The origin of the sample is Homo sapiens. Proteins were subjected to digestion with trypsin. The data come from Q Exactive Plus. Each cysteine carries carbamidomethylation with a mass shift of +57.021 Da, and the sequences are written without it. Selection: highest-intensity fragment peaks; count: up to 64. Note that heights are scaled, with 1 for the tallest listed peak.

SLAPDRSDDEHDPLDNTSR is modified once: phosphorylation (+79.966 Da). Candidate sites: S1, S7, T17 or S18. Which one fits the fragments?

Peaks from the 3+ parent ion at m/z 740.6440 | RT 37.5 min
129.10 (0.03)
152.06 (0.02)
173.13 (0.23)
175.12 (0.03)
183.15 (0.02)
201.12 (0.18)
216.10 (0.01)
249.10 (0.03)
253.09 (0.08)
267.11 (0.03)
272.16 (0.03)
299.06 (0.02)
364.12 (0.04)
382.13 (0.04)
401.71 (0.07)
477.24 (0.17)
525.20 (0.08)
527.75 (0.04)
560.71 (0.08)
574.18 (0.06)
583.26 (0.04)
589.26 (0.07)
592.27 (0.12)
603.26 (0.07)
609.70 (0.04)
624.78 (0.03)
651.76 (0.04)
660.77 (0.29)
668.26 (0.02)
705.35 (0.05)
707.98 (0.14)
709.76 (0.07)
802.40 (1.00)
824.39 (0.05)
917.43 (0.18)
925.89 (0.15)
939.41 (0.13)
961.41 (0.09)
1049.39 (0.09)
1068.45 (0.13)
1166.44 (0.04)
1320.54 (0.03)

The observation of b2 at 201.12 and b3 at 272.16 is consistent with S7 and inconsistent with S1. ion(s): y4 at 477.24, y7 at 802.40 and y8 at 917.43 | fits: S7 | does not fit: T17. It is S7, and not S18, that fits y4 at 477.24, y7 at 802.40 and y8 at 917.43. The location is S7: SLAPDRS[Phospho]DDEHDPLDNTSR.

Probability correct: 99%
Identified fragments: 802.40 y7, 660.77 b12-H3PO4++, 173.13 a2, 917.43 y8, 201.12 b2, 477.24 y4, 925.89 y16-H3PO4++, 707.98 precursor-H3PO4+++, 1068.45 b10-H3PO4, 939.41 b9-H3PO4, 592.27 y5, 961.41 y17-H3PO4++, 253.09 internal HD, 709.76 b12++, 401.71 y7++, 603.26 b11-H3PO4++, 705.35 y6, 824.39 b8-H3PO4, 527.75 y9++, 1166.44 b10, 583.26 y10-H2O++, 382.13 internal DEH, 364.12 internal DEH-H2O, 175.12 y1, 272.16 b3, 267.11 internal EH, 249.10 internal EH-H2O, 1320.54 b12-H3PO4, 216.10 internal NT